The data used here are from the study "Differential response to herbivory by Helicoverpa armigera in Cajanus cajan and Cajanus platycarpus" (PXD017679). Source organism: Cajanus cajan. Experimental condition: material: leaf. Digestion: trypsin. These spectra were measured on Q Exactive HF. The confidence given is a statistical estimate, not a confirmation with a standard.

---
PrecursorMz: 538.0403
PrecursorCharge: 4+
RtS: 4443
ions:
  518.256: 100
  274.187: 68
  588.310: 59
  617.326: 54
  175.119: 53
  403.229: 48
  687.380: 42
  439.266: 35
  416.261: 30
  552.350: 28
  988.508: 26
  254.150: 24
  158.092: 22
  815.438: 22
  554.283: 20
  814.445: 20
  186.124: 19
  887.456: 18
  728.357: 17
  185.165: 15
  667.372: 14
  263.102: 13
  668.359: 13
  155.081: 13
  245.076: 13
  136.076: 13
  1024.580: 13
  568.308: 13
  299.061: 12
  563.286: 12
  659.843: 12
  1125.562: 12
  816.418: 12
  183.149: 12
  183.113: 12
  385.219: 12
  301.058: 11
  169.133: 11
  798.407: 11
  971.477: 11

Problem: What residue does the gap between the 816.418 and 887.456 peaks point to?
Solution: Subtraction gives 71.038, which matches the residue mass of alanine (A) (71.037).

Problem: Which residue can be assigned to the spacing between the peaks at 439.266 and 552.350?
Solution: Here the gap is 113.084, a match for leucine or isoleucine (L/I) with its residue mass of 113.084.

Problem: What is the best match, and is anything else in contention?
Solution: GKGPVIFDPIHTAAQVDEVR [very strong]

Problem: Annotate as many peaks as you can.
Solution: 175.119 (y1), 274.187 (y2), 403.229 (y3), 518.256 (y4), 617.326 (y5), 816.418 (y7), 887.456 (y8), 988.508 (y9), 1125.562 (y10), 563.286 (y10^2+), 668.359 (y12^2+), 186.124 (b2), 439.266 (b5), 552.350 (b6), 814.445 (b8), 1024.580 (b10), 667.372 (b13^2+), 158.092 (y1-NH3), 385.219 (y3-H2O), 728.357 (y6-NH3), 798.407 (y7-H2O), 971.477 (y9-NH3), 554.283 (y10-H2O^2+), 659.843 (y12-NH3^2+), 155.081 (int. GP), 245.076 (int. DE), 254.150 (int. GPV), 263.102 (int. FD)

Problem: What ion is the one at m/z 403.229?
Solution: You are looking at y3 at m/z 403.229, which corresponds to the last 3 residues (EVR), charge 1+.

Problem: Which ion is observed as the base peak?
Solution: The signal at m/z 518.256 is annotated y4: the last 4 residues (DEVR), charge 1+.

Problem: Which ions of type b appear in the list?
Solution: b2, b5, b6, b8, b10 and b13.